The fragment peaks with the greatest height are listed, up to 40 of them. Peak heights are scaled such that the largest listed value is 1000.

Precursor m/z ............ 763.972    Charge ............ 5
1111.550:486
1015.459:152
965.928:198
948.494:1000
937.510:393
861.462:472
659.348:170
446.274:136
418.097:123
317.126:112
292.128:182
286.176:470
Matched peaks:
| m/z | ion |
|---|---|
| 446.274 | y3 +WLK |
| 861.462 | y7 |
| 948.494 | y8 +S |
| 1111.550 | y9 +Y |
| 286.176 | b3 +TAI |
| 1015.459 | b18-H2O²⁺ |
| 292.128 | internal YQ |
| 317.126 | internal GMQ |
Best match: TAIYQPQTHPQPAPYGHC(+57.02)VTDSGVVYSVGMQWLK - low
Precursor neutral mass: 3814.824 Da

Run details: The protease here was trypsin. The mass spectrometer was Q Exactive Plus.